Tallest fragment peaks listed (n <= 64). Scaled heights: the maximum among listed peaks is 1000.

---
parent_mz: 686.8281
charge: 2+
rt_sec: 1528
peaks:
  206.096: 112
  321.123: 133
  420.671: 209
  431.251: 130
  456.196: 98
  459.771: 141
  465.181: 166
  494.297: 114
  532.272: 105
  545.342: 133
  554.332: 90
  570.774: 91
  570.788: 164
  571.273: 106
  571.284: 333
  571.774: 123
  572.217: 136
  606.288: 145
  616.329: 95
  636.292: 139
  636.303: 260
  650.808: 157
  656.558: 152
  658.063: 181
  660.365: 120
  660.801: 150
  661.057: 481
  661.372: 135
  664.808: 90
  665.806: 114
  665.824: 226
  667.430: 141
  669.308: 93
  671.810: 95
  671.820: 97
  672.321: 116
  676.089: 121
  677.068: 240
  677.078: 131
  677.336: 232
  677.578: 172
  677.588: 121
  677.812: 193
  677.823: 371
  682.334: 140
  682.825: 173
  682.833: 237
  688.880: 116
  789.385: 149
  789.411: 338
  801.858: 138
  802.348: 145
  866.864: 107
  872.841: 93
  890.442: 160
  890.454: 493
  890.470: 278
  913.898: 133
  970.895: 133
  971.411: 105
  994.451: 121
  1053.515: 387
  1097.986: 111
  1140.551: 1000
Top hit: TMSYTEDELRK
Est. probability: 99%
Competing matches: none
Modified residues: none
Chemical formula: C57H93N15O22S
Mass error: +5.5 ppm
Bonds covered: 7 of 10
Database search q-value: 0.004
Source protein: Adenylate kinase (adk, A0ABY6HNS1)
Residues: 201-211
Order not fixed by the main ion series: E8-K11
Explained peaks:
- y4, 545.342
- y5, 660.365
- y6, 789.411
- y7, 890.454
- y8, 1053.515
- y9, 1140.551
- y9^2+, 570.774
- y10^2+, 636.303
- b4-18, 465.181
- prec-18^2+, 677.823
- y9^2+ isotope, 571.273
- y9^2+ 2nd isotope, 571.774

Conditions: The sample comes from Candidatus Lokiarchaeum ossiferum. The sample: material: formaldehyde-crosslinked cell lysate; treatment: anti-Lokiactin antibody pull-down; extract: immunoprecipitation, on-bead digest. The protease here was trypsin. Spectra from timsTOF HT.